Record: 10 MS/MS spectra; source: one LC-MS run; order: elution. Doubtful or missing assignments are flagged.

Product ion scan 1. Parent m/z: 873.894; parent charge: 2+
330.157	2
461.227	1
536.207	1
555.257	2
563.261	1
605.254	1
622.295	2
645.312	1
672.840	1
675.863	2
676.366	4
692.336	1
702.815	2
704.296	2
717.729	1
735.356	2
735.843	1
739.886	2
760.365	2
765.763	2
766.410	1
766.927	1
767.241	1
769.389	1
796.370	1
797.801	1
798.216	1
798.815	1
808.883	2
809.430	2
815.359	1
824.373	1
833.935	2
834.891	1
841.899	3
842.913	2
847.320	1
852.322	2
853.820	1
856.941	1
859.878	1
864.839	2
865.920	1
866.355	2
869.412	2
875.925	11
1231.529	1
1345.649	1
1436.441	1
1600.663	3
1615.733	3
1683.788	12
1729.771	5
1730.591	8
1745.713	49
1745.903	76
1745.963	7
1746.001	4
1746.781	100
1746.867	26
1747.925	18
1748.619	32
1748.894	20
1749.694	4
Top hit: no peptide assigned
Neutral mass: 1745.773 Da

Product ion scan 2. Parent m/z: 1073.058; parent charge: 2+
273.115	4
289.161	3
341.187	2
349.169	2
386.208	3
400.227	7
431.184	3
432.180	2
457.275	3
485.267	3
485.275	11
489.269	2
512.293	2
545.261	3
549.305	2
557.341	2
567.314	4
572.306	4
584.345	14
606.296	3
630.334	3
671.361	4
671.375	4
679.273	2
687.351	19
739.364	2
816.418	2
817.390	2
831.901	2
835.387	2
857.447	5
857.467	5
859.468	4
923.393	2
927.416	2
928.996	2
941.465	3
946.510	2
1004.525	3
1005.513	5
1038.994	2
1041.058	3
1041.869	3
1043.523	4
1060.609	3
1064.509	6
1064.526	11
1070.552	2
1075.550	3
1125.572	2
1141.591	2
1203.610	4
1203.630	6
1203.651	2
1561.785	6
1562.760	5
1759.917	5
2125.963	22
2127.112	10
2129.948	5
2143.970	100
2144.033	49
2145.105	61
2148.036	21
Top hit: SNAIVVSN(+0.98)GVQAFGIGGGQVNR
Probability: 95%
Taxon: Chryseobacterium nematophagum
Neutral mass: 2144.101 Da
Stretches of unproven order: S1-A3, N8-V10, G14-I15, G17-V20, N21-R22
Matched peaks: y2 +NR at 289.161, y6 at 630.334, y7 +G at 687.351, y9 +GI at 857.467, y10 +F at 1004.525, y11 +A at 1075.550, y12 +Q at 1203.630, y16 at 1561.785, y18 +VV at 1759.917, b3 +SNA at 273.115, b4 +I at 386.208, b5 +V at 485.275, b6 +V at 584.345, b7 +S at 671.375, b11 at 1070.552, b12 +A at 1141.591, b6-NH3 at 567.314, prec-NH3++ at 1064.526, prec at 2145.105

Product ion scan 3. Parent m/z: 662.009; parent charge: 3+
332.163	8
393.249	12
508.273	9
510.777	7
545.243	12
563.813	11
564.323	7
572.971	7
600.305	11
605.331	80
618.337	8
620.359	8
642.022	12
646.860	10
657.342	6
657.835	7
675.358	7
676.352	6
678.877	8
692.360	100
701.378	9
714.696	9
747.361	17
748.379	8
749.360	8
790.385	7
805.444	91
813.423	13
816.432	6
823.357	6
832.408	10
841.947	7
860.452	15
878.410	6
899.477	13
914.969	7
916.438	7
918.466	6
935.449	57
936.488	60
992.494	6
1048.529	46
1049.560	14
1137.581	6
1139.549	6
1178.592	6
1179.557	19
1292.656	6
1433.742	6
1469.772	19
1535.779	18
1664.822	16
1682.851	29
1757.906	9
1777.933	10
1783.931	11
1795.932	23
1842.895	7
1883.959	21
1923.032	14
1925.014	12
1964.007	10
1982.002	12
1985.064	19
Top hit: TSIFDKDAGIMLSPN(+0.98)FVK
Probability: 98%
Taxon: Chryseobacterium nematophagum
Neutral mass: 1983.005 Da
Stretches of unproven order: T1-S2, D5-K6, D7-A8, F16-K18
Matched peaks: y3 +FVK at 393.249, y4 +N(+0.98) at 508.273, y5 +P at 605.331, y7 +LS at 805.444, y8 +M at 936.488, y9 +I at 1049.560, y14 at 1535.779, y15 +F at 1682.851, y16 +I at 1795.932, b6 at 692.360, b8 +DA at 878.410, b9 +G at 935.449, b10 +I at 1048.529, b11 +M at 1179.557, b12 +L at 1292.656, y8-H2O at 918.466, y15-H2O at 1664.822, y16-H2O at 1777.933, internal MLS at 332.163

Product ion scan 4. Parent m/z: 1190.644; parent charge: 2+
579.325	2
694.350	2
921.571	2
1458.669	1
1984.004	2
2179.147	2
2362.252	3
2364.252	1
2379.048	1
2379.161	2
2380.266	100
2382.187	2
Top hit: LSPVLLGQIAATAAHQNDGAYIR at M+1
Probability: 35%
Next best: LSPVLLGQIAATAAHQN(+0.98)DGAYIR 10%; LSPVLLGQIAATAAHQ(+0.98)NDGAYIR 10%; something unlisted 45%
Neutral mass: 2379.273 Da (M+1 peak)
Matched peaks for the first candidate: y5 at 579.325, y6 +D at 694.350, y21 at 2179.147, b9 at 921.571

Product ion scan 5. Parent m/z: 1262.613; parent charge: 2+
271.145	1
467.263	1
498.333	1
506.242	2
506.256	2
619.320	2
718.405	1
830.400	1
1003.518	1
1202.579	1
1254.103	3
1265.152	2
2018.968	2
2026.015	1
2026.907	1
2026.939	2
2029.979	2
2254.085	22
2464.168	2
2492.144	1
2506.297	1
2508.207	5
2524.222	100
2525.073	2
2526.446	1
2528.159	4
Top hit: NGVPVTDFLDAEQQ(+0.98)QYVIEETK
Probability: 30%
Next best: NGVPVTDFLDAEQ(+0.98)QQYVIEETK 30%; NGVPVTDFLDAEQQQ(+0.98)YVIEETK 25%; something unlisted 15%
The site of the modification is ambiguous.
Taxon: Chryseobacterium nematophagum
Neutral mass: 2523.211 Da
Matched peaks for the first candidate: y4 at 506.242, y5 +I at 619.320, y6 +V at 718.405, y19 at 2254.085, b3 +NGV at 271.145, b5 +PV at 467.263, b8 +TDF at 830.400, b18 at 2018.968, prec-NH3++ at 1254.103, prec at 2524.222

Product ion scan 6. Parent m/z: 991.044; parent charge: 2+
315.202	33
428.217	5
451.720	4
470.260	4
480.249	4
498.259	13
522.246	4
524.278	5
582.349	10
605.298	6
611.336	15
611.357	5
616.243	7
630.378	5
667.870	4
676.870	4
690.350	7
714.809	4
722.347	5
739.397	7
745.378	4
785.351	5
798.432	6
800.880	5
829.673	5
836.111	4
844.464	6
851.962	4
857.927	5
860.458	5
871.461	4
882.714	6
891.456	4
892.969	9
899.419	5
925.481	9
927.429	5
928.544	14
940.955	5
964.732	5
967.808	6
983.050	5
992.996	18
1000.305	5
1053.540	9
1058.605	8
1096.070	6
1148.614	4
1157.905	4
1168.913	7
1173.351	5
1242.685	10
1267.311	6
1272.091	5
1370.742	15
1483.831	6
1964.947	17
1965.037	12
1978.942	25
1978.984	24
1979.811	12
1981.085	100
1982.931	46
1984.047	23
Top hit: SPAQ(+0.98)ILQWQVLSNTVPAK
Probability: 85%
Next best: something unlisted 15%
Taxon: Bos taurus
Neutral mass: 1980.073 Da
Stretches of unproven order: S1-I5, V10-V15, P16-K18
Matched peaks: y3 +PAK at 315.202, y9 at 928.544, y11 +WQ at 1242.685, y12 +Q at 1370.742, y13 +L at 1483.831, b5 at 498.259, b6 +L at 611.336, b7 +Q at 739.397, b8 +W at 925.481, b9 +Q at 1053.540, y6-H2O at 611.357, y12-H2O++ at 676.870, b5-H2O at 480.249, a5 at 470.260, prec at 1981.085

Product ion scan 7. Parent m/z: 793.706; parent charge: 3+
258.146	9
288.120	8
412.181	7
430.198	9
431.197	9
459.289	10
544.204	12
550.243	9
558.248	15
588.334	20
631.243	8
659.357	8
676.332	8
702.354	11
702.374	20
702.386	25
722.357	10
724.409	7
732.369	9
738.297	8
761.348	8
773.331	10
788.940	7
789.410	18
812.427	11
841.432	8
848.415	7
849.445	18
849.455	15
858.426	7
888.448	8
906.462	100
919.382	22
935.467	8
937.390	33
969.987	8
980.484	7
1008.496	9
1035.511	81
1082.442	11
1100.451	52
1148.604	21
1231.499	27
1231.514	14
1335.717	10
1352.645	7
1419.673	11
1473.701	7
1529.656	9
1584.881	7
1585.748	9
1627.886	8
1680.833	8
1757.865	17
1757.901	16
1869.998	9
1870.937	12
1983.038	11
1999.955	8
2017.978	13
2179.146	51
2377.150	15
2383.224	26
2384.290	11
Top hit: TDAAAQQ(+0.98)SYYMIEGFNEALQK
Probability: 85%
Next best: something unlisted 15%
Taxon: Chryseobacterium nematophagum
Neutral mass: 2378.096 Da
Stretches of unproven order: T1-A3, Q7-Y9, A18-K21
Matched peaks: y4 at 459.289, y5 +E at 588.334, y6 +N at 702.374, y7 +F at 849.445, y8 +G at 906.462, y9 +E at 1035.511, y10 +I at 1148.604, b3 +TDA at 288.120, b5 +AA at 430.198, b6 +Q at 558.248, b9 +Q(+0.98)SY at 937.390, b10 +Y at 1100.451, b11 +M at 1231.499, y2-NH3 at 258.146, y8-H2O at 888.448, b5-H2O at 412.181, b9-H2O at 919.382, b10-H2O at 1082.442, internal MIEG at 431.197

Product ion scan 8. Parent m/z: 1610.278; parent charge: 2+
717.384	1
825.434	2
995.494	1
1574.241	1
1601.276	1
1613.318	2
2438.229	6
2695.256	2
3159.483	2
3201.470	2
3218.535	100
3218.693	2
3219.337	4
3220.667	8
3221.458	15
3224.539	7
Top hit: VQNALGEIINGYYDSGTNFPANYSVDIQR at M+1
Probability: 20%
Next best: VQNALGEIINGYYDSGTNFPAN(+0.98)YSVDIQR 15%; VQNALGEIIN(+0.98)GYYDSGTNFPANYSVDIQR 15%; something unlisted 50%
Neutral mass: 3218.541 Da (M+1 peak)
Matched peaks for the first candidate: y6 at 717.384, b8 at 825.434, prec-NH3++ at 1601.276, prec at 3218.535

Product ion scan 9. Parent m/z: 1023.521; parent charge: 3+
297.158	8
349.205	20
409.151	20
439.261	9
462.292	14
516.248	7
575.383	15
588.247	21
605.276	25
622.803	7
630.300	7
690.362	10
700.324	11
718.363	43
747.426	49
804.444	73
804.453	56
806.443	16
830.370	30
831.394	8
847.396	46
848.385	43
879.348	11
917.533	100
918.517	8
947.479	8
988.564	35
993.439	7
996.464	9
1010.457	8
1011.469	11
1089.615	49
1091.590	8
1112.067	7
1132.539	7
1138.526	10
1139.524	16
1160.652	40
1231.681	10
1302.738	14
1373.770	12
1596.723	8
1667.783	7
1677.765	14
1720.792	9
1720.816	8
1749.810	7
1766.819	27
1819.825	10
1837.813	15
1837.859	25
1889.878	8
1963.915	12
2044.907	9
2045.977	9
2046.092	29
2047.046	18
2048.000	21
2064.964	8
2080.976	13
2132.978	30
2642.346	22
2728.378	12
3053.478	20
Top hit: MNYPVIEYQTN(+0.98)GANVAAAATAIGGDLLTTK
Probability: 75%
Next best: MNYPVIEYQTNGAN(+0.98)VAAAATAIGGDLLTTK 15%; something unlisted 10%
The site of the modification is ambiguous.
Taxon: Chryseobacterium nematophagum
Neutral mass: 3067.541 Da
Matched peaks for the first candidate: y3 +TTK at 349.205, y4 +L at 462.292, y5 +L at 575.383, y7 +GD at 747.426, y8 +G at 804.444, y9 +I at 917.533, y10 +A at 988.564, y11 +T at 1089.615, y12 +A at 1160.652, y13 +A at 1231.681, y14 +A at 1302.738, y15 +A at 1373.770, b3 +MNY at 409.151, b5 +PV at 605.276, b6 +I at 718.363, b7 +E at 847.396, b8 +Y at 1010.457, b9 +Q at 1138.526, b14 at 1596.723, b16 +VA at 1766.819, b17 +A at 1837.859, b20 +AAT at 2080.976, y27-H2O at 2642.346, b5-NH3 at 588.247, b7-NH3 at 830.370, b8-NH3 at 993.439, b15-H2O at 1677.765, b16-NH3 at 1749.810, b17-H2O at 1819.825, a6 at 690.362

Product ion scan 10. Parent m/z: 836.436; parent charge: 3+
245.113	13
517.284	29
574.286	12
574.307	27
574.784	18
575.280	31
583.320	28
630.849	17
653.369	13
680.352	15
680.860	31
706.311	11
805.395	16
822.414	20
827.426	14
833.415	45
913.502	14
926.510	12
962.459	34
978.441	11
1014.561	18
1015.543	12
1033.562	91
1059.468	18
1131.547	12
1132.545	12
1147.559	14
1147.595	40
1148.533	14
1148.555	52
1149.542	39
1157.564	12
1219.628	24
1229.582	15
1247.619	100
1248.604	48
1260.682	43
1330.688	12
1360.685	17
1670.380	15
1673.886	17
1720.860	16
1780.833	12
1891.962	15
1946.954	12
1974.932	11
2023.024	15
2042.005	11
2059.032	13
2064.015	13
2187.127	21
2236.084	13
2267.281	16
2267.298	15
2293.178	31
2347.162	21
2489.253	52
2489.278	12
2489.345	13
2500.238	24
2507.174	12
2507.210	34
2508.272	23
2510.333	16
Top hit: SAFDKNGIQ(+0.98)WVINPLDEFALTK
Probability: 85%
Next best: SAFDKN(+0.98)GIQWVINPLDEFALTK 5%
The site of the modification is ambiguous.
Taxon: Chryseobacterium nematophagum
Neutral mass: 2506.286 Da
Stretches of unproven order: S1-I8, P14-K22
Matched peaks for the first candidate: y9 at 1033.562, y9++ at 517.284, y10 +N at 1147.595, y10++ at 574.307, y11 +I at 1260.682, y11++ at 630.849, b8 at 833.415, b9 +Q(+0.98) at 962.459, b10 +W at 1148.533, b11 +V at 1247.619, b12 +I at 1360.685, b12++ at 680.860, y7-H2O at 805.395, y9-H2O at 1015.543, b11-H2O at 1229.582

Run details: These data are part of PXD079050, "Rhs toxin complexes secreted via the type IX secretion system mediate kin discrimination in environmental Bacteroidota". The biological source of the sample is Chryseobacterium nematophagum. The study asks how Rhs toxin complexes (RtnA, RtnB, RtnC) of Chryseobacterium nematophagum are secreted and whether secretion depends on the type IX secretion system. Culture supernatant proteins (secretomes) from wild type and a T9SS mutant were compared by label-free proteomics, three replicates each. Recorded for this sample: material: culture supernatant (secreted proteins); time: overnight culture; extract: TCA precipitation. Proteolytic enzyme: trypsin. Instrument used: timsTOF HT.